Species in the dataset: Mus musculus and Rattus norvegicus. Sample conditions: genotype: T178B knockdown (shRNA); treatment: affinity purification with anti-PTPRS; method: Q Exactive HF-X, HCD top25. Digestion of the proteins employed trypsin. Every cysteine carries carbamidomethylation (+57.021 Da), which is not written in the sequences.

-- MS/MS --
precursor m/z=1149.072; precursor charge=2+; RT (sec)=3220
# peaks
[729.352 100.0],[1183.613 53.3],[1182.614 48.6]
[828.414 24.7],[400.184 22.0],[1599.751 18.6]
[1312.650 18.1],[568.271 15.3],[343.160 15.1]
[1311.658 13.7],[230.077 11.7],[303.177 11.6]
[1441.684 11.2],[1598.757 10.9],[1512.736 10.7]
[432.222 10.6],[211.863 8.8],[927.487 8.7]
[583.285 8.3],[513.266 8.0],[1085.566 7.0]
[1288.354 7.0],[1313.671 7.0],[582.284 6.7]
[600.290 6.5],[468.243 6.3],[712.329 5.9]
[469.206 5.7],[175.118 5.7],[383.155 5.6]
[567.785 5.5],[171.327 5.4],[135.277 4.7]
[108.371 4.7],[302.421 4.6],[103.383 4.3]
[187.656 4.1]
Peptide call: NDLGLSVSAEEPSAVVPAEEQR
Posterior probability: 0.99
Calculated mass: 2296.1183 Da | Share of listed intensity explained: 77% | Backbone bonds with an ion: 15 of 21 | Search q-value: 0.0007
Fragment ions: {"175.118": "y1+", "230.077": "b2+", "303.177": "y2+", "343.160": "b3+", "383.155": "b4-NH3+", "400.184": "b4+", "432.222": "y3+", "513.266": "b5+", "582.284": "b6-H2O+", "583.285": "y11-NH3++", "600.290": "b6+", "712.329": "y6-NH3+", "729.352": "y6+", "828.414": "y7+", "927.487": "y8+", "1085.566": "y10+", "1182.614": "y11+", "1183.613": "y11+ 13C", "1311.658": "y12+", "1598.757": "y15+", "1599.751": "y15+ 13C"}